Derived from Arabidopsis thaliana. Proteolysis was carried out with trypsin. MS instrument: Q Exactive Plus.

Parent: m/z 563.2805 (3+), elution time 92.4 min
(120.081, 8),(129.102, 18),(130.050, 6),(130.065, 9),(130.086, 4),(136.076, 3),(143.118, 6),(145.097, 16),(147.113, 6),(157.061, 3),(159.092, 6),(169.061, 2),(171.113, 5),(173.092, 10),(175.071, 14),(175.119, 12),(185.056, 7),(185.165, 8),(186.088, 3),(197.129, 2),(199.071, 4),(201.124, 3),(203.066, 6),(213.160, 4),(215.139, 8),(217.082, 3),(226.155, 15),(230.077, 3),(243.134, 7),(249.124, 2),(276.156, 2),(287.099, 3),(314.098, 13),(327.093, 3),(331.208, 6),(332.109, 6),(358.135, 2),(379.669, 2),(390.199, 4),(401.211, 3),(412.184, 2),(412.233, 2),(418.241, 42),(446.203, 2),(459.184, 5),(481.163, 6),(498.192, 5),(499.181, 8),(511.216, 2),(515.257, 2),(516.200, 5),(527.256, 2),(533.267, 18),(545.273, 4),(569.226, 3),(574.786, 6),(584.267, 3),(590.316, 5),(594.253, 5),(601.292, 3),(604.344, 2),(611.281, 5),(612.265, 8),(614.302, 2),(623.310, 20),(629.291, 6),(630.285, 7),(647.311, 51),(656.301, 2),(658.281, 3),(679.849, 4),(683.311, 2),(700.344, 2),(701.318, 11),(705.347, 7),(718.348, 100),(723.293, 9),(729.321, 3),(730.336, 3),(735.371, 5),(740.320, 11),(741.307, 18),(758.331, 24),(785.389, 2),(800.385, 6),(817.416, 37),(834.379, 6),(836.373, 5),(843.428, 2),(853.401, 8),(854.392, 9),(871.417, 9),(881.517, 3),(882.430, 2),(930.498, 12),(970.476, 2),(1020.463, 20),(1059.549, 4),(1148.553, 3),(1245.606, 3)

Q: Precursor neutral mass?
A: It comes to 1686.820 Da, via (m/z − 1.00728) × 3.

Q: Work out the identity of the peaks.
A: 175.119 y1+, 331.208 y3+, 418.241 y4+, 533.267 y5+, 647.311 y6+, 718.348 y7+, 817.416 y8+, 930.498 y9+, 1059.549 y10+, 173.092 b2+, 459.184 b5+, 516.200 b6+, 629.291 b7+, 758.331 b8+, 871.417 b9+, 970.476 b10+, 401.211 y4-NH3+, 515.257 y5-H2O+, 630.285 y6-NH3+, 700.344 y7-H2O+, 701.318 y7-NH3+, 800.385 y8-NH3+, 498.192 b6-H2O+, 499.181 b6-NH3+, 611.281 b7-H2O+, 612.265 b7-NH3+, 740.320 b8-H2O+, 741.307 b8-NH3+, 853.401 b9-H2O+, 854.392 b9-NH3+, 145.097 a2+, 601.292 a7+, 730.336 a8+, 143.118 internal GL-CO, 171.113 internal GL, 175.071 internal DS-CO, 185.056 internal DS-H2O, 185.165 internal LV-CO, 186.088 internal AN, 203.066 internal DS, 213.160 internal LV, 215.139 internal LE-CO, 230.077 internal ND, 243.134 internal LE, 287.099 internal GND, 358.135 internal AGND

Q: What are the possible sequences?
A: TAGNDGLELVANDSGVR [0.99]

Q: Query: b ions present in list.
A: b2, b5, b6, b7, b8, b9 and b10.

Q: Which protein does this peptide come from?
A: At5g02890 (At5g02890, Q9LYZ6), residues 92 to 108.

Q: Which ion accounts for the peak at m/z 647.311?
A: m/z 647.311 is labelled y6+, which refers to the last 6 residues (NDSGVR), charge 1+.